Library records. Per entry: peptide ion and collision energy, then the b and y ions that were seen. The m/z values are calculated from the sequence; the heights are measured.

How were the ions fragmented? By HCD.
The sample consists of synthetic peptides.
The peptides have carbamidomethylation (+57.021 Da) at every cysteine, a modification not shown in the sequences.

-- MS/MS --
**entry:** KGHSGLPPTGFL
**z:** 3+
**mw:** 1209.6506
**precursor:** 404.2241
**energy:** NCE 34
ProductMz  Abundance %  assignment
132.102  100  y(1)+
186.124  20  b(2)+
279.170  10  y(2)+
290.664  9  b(6)++
323.183  4  b(3)+
339.190  94  b(7)++
387.716  9  b(8)++
410.215  8  b(4)+
467.236  4  b(5)+
534.292  4  y(5)+
580.320  63  b(6)+
677.373  13  b(7)+
932.495  24  b(10)+

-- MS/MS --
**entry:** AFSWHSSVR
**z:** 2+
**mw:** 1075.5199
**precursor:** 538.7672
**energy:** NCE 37
ProductMz  Abundance %  assignment
175.119  39  y(1)+
219.113  29  b(2)+
293.159  36  y(5)++
306.145  5  b(3)+
361.219  5  y(3)+
386.198  11  y(6)++
429.714  6  y(7)++
448.251  59  y(4)+
585.310  100  y(5)+
771.390  25  y(6)+
858.422  33  y(7)+

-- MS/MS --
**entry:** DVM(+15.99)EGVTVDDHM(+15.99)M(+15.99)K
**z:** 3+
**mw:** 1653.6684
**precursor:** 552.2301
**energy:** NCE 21
ProductMz  Abundance %  assignment
147.113  1  y(1)+
215.103  26  b(2)+
289.625  2  y(4)++
347.138  2  y(5)++
362.138  13  b(3)+
404.652  3  y(6)++
454.186  2  y(7)++
491.181  4  b(4)+
504.710  8  y(8)++
548.202  1  b(5)+
554.244  5  y(9)++
578.242  1  y(4)+
582.755  31  y(10)++
647.271  41  b(6)+
647.276  41  y(11)++
693.269  2  y(5)+
720.794  100  y(12)++
748.318  1  b(7)+
808.296  4  y(6)+
907.365  1  y(7)+
1008.412  1  y(8)+

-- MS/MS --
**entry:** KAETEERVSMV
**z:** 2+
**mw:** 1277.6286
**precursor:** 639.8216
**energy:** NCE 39
ProductMz  Abundance %  assignment
118.086  10  y(1)+
200.139  16  b(2)+
249.127  7  y(2)+
329.182  12  b(3)+
422.712  4  b(7)++
430.230  3  b(4)+
472.246  4  b(8)++
515.762  8  b(9)++
591.328  18  y(5)+
688.315  6  b(6)+
720.371  42  y(6)+
844.416  3  b(7)+
849.413  21  y(7)+
950.461  56  y(8)+
1079.504  64  y(9)+
1150.541  100  y(10)+

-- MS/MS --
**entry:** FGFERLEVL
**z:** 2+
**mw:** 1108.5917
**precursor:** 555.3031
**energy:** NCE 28
ProductMz  Abundance %  assignment
132.102  27  y(1)+
205.097  18  b(2)+
231.170  25  y(2)+
352.166  3  b(3)+
375.700  2  b(6)++
440.222  33  b(7)++
453.258  2  y(7)++
473.297  1  y(4)+
489.756  12  b(8)++
629.398  7  y(5)+
637.309  8  b(5)+
750.393  8  b(6)+
758.441  17  y(6)+
879.436  100  b(7)+
905.509  28  y(7)+
962.531  48  y(8)+
978.504  44  b(8)+

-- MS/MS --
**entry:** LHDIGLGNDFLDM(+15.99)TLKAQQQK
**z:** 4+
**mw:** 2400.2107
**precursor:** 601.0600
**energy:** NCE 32
ProductMz  Abundance %  assignment
147.113  7  y(1)+
240.134  2  b(4)++
251.150  17  b(2)+
268.645  1  b(5)++
275.171  6  y(2)+
325.187  1  b(6)++
353.698  1  b(7)++
365.714  2  y(6)++
366.177  23  b(3)+
403.230  4  y(3)+
410.719  1  b(8)++
422.256  2  y(7)++
440.571  2  y(11)+++
468.233  10  b(9)++
472.780  4  y(8)++
479.261  12  b(4)+
489.594  3  y(12)+++
531.289  7  y(4)+
536.283  59  b(5)+
546.298  22  y(9)++
602.326  20  y(5)+
603.811  77  y(10)++
649.367  39  b(6)+
660.353  100  y(11)++
706.388  18  b(7)+
730.421  15  y(6)+
733.887  34  y(12)++
791.401  17  y(13)++
820.431  5  b(8)+
836.406  2  b(15)++
843.505  7  y(7)+
848.422  3  y(14)++
876.933  4  y(15)++
935.458  15  b(9)+
944.552  5  y(8)+
1082.526  3  b(10)+
1091.588  1  y(9)+
1206.615  3  y(10)+

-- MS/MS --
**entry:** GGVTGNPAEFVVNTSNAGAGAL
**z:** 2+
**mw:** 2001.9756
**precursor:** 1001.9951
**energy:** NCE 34
ProductMz  Abundance %  assignment
132.102  74  y(1)+
203.139  55  y(2)+
214.119  58  b(3)+
260.160  38  y(3)+
315.166  100  b(4)+
372.188  56  b(5)+
388.219  19  y(5)+
486.231  73  b(6)+
654.321  25  b(8)+
783.363  55  b(9)+
930.432  57  b(10)+
1029.500  53  b(11)+
1128.568  25  b(12)+

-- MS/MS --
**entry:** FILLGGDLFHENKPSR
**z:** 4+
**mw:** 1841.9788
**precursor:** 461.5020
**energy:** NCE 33
ProductMz  Abundance %  assignment
175.119  6  y(1)+
180.106  1  y(3)++
201.119  3  y(5)+++
261.160  23  b(2)+
301.174  1  y(5)++
359.204  21  y(3)+
374.244  5  b(3)+
376.537  2  y(9)+++
433.886  2  y(11)+++
434.225  19  y(7)++
452.893  6  y(12)+++
487.299  4  y(4)+
507.759  14  y(8)++
564.301  12  y(9)++
601.342  10  y(5)+
621.815  5  y(10)++
650.326  14  y(11)++
678.836  100  y(12)++
730.384  12  y(6)+
735.378  30  y(13)++
791.920  2  y(14)++
867.443  15  y(7)+
1014.512  7  y(8)+

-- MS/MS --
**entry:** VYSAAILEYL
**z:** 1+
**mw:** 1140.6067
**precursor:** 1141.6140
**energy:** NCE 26
ProductMz  Abundance %  assignment
492.245  62  b(5)+
605.329  100  b(6)+
718.413  40  b(7)+
847.456  69  b(8)+
1010.519  41  b(9)+

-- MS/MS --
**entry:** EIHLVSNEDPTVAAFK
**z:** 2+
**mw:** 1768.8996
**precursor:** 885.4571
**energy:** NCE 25
ProductMz  Abundance %  assignment
147.113  8  y(1)+
243.134  1  b(2)+
294.181  19  y(2)+
365.218  16  y(3)+
380.193  81  b(3)+
436.255  30  y(4)+
493.277  80  b(4)+
535.324  4  y(5)+
592.345  67  b(5)+
618.299  3  b(11)++
636.372  1  y(6)+
667.833  2  b(12)++
679.377  14  b(6)+
695.864  1  y(13)++
703.352  8  b(13)++
733.424  58  y(7)+
738.870  6  b(14)++
764.394  100  y(14)++
793.420  4  b(7)+
812.404  2  b(15)++
820.936  15  y(15)++
848.451  15  y(8)+
922.463  9  b(8)+
977.494  10  y(9)+
1037.490  28  b(9)+
1091.537  20  y(10)+
1178.569  93  y(11)+
1235.590  3  b(11)+
1277.637  63  y(12)+
1334.659  8  b(12)+
1390.721  32  y(13)+
1405.696  6  b(13)+
1476.733  7  b(14)+
1527.780  2  y(14)+
1623.801  3  b(15)+

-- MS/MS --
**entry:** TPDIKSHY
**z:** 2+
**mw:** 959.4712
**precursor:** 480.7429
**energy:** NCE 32
ProductMz  Abundance %  assignment
182.081  14  y(1)+
199.108  12  b(2)+
314.135  15  b(3)+
319.140  22  y(2)+
324.179  8  y(5)++
381.693  12  y(6)++
390.206  8  b(7)++
406.172  24  y(3)+
427.219  4  b(4)+
430.219  100  y(7)++
534.267  24  y(4)+
555.314  1  b(5)+
642.346  2  b(6)+
647.351  28  y(5)+
762.378  43  y(6)+
779.405  2  b(7)+
859.431  11  y(7)+